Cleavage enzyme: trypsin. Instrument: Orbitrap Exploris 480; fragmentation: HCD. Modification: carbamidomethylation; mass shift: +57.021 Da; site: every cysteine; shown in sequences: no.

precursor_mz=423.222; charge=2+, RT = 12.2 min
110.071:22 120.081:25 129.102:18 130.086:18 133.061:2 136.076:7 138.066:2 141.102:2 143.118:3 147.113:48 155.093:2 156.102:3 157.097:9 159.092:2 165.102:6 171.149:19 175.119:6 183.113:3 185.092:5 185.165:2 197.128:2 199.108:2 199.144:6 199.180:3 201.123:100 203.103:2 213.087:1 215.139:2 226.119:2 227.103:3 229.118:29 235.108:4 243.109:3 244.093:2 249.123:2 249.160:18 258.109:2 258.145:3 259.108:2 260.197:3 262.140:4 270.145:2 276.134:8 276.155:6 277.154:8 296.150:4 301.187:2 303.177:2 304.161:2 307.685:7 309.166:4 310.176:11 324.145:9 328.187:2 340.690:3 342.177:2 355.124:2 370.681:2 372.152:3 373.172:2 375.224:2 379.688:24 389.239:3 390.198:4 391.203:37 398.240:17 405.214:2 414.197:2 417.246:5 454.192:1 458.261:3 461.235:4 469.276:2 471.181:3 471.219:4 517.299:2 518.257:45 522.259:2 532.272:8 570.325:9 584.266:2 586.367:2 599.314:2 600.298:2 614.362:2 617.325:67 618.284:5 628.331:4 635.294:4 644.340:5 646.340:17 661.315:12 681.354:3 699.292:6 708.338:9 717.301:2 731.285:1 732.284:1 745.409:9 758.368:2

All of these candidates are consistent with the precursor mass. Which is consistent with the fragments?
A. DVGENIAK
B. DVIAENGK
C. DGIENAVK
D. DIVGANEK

D, i.e. DIVGANEK. Ion matches (b and y): 1 for A, 3 for B, 1 for C and 9 for D.

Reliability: very strong
Fragment annotation: 129.102 is y1-H2O, 130.086 is y1-NH3, 147.113 is y1, 157.097 is int(VG), 201.123 is a2, 229.118 is b2, 243.109 is int(GAN), 244.093 is int(NE), 258.145 is y2-H2O, 276.155 is y2, 309.166 is y6^2, 310.176 is b3-H2O, 328.187 is b3, 342.177 is int(VGAN), 372.152 is int(GANE), 373.172 is y3-NH3, 390.198 is y3, 461.235 is y4, 518.257 is y5, 599.314 is y6-H2O, 600.298 is y6-NH3, 617.325 is y6